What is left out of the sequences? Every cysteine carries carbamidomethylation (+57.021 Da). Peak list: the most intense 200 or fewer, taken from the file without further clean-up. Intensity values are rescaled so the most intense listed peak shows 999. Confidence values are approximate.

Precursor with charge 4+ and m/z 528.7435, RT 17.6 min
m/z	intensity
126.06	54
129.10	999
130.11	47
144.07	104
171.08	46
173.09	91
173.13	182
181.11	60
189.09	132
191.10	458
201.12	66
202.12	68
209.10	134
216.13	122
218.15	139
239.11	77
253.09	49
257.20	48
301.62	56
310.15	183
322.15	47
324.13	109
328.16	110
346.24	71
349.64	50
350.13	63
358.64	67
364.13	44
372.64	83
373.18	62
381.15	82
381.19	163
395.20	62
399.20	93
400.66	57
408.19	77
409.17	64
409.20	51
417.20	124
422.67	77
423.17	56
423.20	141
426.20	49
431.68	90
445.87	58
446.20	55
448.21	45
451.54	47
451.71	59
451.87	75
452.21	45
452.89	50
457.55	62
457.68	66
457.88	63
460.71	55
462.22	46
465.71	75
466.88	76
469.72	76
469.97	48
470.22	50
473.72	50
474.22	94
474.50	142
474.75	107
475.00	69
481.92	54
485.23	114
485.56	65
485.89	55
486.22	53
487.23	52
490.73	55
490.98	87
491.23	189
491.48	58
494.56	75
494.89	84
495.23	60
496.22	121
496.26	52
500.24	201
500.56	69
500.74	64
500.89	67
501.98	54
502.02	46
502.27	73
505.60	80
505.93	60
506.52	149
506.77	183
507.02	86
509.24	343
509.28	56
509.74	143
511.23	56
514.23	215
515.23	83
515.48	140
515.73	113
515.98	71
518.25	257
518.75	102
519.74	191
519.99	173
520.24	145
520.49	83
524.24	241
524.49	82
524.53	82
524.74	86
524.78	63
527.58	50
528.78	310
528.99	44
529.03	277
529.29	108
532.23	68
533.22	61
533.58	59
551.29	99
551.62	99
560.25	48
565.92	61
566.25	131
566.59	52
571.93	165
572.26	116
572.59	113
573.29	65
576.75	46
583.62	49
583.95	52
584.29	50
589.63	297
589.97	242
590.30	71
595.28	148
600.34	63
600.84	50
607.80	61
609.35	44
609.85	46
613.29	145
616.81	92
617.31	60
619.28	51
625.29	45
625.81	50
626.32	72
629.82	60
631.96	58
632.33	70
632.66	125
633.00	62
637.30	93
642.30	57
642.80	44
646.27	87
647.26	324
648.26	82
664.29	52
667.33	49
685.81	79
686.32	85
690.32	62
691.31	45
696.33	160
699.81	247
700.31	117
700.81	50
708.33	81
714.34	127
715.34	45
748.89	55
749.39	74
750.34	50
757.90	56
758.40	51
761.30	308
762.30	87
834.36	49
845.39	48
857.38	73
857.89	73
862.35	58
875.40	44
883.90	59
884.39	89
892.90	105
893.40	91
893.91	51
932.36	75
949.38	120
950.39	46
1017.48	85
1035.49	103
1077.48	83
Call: DTRCNNTSKPSHTVDAHTA [high, 99%]
Chemical formula: C83H134N30O33S; Theoretical neutral mass: 2110.9450 Da; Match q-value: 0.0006; Protein match: Probable histone-binding protein Caf1 (LOC113509042, A0A7E5X604); Position in protein: 258-276; Order not fixed by the main ion series: D1-R3, T18-A19
Ions assigned: 191.10 y(2), 328.16 y(3), 399.20 y(4), 514.23 y(5), 613.29 y(6), 714.34 y(7), 426.20 y(8)++, 469.72 y(9)++, 1035.49 y(10), 518.25 y(10)++, 625.81 y(12)++, 373.18 b(3), 533.22 b(4), 647.26 b(5), 324.13 b(5)++, 761.30 b(6), 381.15 b(6)++, 862.35 b(7), 431.68 b(7)++, 949.38 b(8), 1077.48 b(9), 699.81 b(12)++, 466.88 b(12)+++, 750.34 b(13)++, 500.56 b(13)+++, 533.58 b(14)+++, 857.38 b(15)++, 571.93 b(15)+++, 892.90 b(16)++, 173.09 y(2)-H2O, 310.15 y(3)-H2O, 381.19 y(4)-H2O, 496.22 y(5)-H2O, 595.28 y(6)-H2O, 696.33 y(7)-H2O, 417.20 y(8)-H2O++, 460.71 y(9)-H2O++, 1017.48 y(10)-H2O, 509.24 y(10)-H2O++, 573.29 y(11)-H2O++, 616.81 y(12)-H2O++, 667.33 y(13)-H2O++, 372.64 b(6)-NH3++, 422.67 b(7)-H2O++, 423.17 b(7)-NH3++, 932.36 b(8)-NH3, 883.90 b(16)-H2O++, 884.39 b(16)-NH3++, 189.09 a(2), 524.24 precursor-H2O++++, 524.49 precursor-NH3++++, 173.13 internal-TV-CO, 181.11 internal-AH-CO, 201.12 internal-TV, 209.10 internal-AH, 216.13 internal-SK, 239.11 internal-HT, 322.15 internal-PSH, 423.20 internal-PSHT, 532.23 internal-TRCN, 637.30 internal-PSHTVD, 470.22 y(9)++ 13C, 500.89 b(13)+++ 13C, 509.74 y(10)-H2O++ 13C, 518.75 y(10)++ 13C, 524.74 precursor-NH3++++ 13C, 572.26 b(15)+++ 13C, 572.59 b(15)+++ 13C2, 617.31 y(12)-H2O++ 13C, 648.26 b(5) 13C, 700.31 b(12)++ 13C, 700.81 b(12)++ 13C2, 715.34 y(7) 13C, 857.89 b(15)++ 13C, 893.40 b(16)++ 13C, 893.91 b(16)++ 13C2, 950.39 b(8) 13C

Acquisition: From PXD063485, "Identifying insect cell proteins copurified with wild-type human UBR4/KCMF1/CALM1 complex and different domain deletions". The analysed material came from Trichoplusia ni. Conditions of this sample: strain: High Five cells; material: purified recombinant human UBR4/KCMF1/CALM1 complex with copurified insect proteins; extract: HisTrap affinity and size-exclusion purification. The peptides result from digestion with Asp-N. Data were collected with HCD fragmentation on Orbitrap Exploris 480.